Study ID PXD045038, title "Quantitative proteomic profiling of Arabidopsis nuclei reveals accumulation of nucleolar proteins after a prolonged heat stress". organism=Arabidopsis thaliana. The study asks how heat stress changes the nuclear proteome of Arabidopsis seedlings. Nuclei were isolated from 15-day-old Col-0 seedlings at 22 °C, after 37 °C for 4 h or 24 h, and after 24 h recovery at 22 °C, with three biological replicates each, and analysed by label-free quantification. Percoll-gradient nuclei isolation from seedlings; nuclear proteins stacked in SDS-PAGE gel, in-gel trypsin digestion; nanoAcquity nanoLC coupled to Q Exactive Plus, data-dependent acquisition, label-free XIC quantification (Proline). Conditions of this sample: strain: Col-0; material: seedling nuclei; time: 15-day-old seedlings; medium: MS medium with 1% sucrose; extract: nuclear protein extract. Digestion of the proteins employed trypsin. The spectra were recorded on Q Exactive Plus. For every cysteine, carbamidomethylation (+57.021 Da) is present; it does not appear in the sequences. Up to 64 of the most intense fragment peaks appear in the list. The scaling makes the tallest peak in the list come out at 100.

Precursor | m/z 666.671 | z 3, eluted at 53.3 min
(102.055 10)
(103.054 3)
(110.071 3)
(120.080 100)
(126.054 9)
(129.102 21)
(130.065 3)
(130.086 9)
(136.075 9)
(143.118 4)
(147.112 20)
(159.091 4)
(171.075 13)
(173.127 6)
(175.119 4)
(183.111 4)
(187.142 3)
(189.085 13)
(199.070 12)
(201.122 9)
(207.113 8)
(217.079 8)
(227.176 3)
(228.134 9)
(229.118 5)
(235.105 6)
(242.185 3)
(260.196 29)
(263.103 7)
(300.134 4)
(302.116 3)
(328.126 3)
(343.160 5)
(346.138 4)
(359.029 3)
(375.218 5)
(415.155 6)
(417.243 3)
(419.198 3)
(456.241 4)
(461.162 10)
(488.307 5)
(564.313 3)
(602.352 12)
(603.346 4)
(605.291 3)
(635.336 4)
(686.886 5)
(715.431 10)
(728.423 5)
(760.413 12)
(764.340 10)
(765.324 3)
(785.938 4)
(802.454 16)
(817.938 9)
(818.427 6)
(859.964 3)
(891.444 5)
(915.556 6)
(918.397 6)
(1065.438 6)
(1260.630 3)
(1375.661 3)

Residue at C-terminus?
Lysine, i.e. K.

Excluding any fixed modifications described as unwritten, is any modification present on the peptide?
Yes. Modification(s): oxidation on M9.

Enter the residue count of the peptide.
Peptide length = 17 residues.

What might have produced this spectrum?
ESFDFRPGM[+15.9949]ISINLDLK, probability 99%

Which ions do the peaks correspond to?
102.055 (a1), 120.080 (immonium F), 129.102 (y1-H2O), 130.086 (y1-NH3), 147.112 (y1), 173.127 (int IS-CO), 183.111 (int IS-H2O), 189.085 (a2), 199.070 (b2-H2O), 201.122 (int IS), 207.113 (int SF-CO), 217.079 (b2), 228.134 (int IN), 229.118 (int LD), 235.105 (int SF), 242.185 (y2-H2O), 260.196 (y2), 263.103 (int FD), 302.116 (int PGM[+15.9949]), 343.160 (int NLD), 346.138 (b3-H2O), 375.218 (y3), 419.198 (int DFR), 456.241 (int INLD), 461.162 (b4-H2O), 488.307 (y4), 602.352 (y5), 686.886 (y12^2+), 715.431 (y6), 760.413 (y13^2+), 764.340 (b6-H2O), 765.324 (b6-NH3), 802.454 (y7), 817.938 (y14^2+), 915.556 (y8), 918.397 (b8-H2O), 1065.438 (b9-H2O)

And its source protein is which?
S-adenosylmethionine synthase 4 (METK4, Q9LUT2), residues 339 to 355.